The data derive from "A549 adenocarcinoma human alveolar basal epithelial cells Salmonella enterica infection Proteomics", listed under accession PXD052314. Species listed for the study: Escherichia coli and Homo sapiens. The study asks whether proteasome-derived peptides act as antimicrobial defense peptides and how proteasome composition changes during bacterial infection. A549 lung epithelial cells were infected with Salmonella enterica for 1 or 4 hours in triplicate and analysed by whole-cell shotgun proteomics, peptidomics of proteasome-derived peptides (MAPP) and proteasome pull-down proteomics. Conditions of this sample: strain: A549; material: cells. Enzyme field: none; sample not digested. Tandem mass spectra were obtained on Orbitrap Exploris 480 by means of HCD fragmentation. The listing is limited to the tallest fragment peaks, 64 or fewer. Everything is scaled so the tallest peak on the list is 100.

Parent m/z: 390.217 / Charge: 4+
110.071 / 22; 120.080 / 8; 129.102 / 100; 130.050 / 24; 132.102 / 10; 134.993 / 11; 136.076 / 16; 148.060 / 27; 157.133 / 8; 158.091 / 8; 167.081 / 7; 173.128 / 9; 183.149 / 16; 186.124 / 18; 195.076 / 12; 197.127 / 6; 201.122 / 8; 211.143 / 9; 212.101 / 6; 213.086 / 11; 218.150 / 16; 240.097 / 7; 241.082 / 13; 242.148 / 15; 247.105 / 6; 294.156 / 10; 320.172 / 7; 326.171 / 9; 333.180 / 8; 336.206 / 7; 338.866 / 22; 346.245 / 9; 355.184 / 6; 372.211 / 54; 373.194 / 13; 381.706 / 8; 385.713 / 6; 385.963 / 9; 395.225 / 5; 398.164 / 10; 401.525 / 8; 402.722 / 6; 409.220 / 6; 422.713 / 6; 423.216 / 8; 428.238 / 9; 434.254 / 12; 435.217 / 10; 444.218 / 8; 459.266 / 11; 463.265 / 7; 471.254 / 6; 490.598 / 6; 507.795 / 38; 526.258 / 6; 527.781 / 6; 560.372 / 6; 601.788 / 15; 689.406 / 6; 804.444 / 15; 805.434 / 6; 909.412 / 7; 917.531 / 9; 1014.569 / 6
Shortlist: {"QETGKPLDETLKKA": "almost certain, 99%"}
PTMs: none | Elemental formula: C67H116N18O24 | Matched intensity: 30% | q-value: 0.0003 | From protein: Annexin A1 (ANXA1, P04083) | Protein positions: 86-99 | Organism: Homo sapiens | Residues whose order the peaks leave open: Q1-E2, T3-K5, T10-L11, K13-A14
Peak annotations: y2 (218.150) | y3 (346.245) | y5 (560.372) | y6 (689.406) | y7 (804.444) | y7 2+ (402.722) | y8 (917.531) | y8 2+ (459.266) | y9 (1014.569) | y9 2+ (507.795) | y9 3+ (338.866) | y12 3+ (434.254) | b8 2+ (435.217) | y2-NH3 (201.122) | y6-H2O 2+ (336.206) | b2-H2O (240.097) | b2-NH3 (241.082) | b4-H2O (398.164) | b5-H2O (526.258) | p-H2O 4+ (385.713) | p-NH3 4+ (385.963) | int(PLD) (326.171)